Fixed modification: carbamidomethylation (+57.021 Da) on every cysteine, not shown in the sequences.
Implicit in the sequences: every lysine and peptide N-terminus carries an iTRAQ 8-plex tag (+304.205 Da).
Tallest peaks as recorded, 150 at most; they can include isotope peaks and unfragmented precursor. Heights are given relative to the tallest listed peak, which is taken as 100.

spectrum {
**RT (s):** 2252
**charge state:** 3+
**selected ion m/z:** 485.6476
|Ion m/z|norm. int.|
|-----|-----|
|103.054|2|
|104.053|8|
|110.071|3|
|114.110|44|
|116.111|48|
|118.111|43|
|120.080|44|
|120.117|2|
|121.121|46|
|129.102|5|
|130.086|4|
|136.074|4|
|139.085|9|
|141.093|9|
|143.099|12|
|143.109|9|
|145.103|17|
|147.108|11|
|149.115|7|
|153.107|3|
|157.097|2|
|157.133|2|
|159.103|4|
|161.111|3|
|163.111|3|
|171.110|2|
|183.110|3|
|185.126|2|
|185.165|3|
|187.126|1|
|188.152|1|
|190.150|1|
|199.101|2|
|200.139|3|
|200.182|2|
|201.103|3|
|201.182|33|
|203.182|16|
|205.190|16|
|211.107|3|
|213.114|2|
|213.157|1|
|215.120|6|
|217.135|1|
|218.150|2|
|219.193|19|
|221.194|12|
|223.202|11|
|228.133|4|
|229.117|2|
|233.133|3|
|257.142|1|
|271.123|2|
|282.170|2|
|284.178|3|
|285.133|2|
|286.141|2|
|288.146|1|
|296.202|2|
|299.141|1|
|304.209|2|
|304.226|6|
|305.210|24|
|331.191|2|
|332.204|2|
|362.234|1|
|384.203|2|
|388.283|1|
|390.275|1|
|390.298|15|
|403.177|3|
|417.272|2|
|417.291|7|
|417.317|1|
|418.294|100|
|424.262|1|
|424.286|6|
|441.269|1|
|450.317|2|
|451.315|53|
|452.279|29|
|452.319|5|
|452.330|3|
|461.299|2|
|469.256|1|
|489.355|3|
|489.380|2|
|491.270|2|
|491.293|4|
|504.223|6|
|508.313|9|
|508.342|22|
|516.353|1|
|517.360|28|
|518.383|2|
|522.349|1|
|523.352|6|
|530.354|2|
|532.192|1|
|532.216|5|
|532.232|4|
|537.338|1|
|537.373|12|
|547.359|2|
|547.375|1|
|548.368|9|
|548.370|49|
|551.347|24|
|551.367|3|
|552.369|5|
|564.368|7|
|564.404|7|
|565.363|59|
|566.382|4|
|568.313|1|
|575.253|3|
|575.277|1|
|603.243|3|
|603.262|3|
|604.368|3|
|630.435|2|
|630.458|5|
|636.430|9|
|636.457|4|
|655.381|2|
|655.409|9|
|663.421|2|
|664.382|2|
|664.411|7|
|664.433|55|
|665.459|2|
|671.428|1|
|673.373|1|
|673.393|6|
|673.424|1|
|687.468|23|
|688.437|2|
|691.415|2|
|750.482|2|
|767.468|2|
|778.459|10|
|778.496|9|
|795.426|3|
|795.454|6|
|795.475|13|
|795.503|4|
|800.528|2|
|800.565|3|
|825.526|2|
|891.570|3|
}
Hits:
1) IVIGLFGK (prob. 90%)
PTMs: only the fixed ones
Formula: C56[13C]14H119N15[15N]2O15
Monoisotopic mass: 1453.9482 Da
Backbone bonds with an ion: 7 of 7
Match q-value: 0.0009
Protein match: Peptidyl-prolyl cis-trans isomerase (PPIC, A0ABI7YEH1)
Residues: 54-61
Observed mass: 1453.921 Da
Matched peaks:
114.110 tag reporter
116.111 tag reporter
118.111 tag reporter
120.117 tag reporter
121.121 tag reporter
305.210 tag ion
390.298 a1
418.294 b1
451.315 y1
452.319 y1 13C
508.342 y2
517.360 b2
630.458 b3
655.409 y3
687.468 b4
750.482 y4-18
800.565 b5
825.526 y5

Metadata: Sampled organism(s): Felis catus. Enzyme used for proteolysis: trypsin. The peptides were measured on TripleTOF 5600.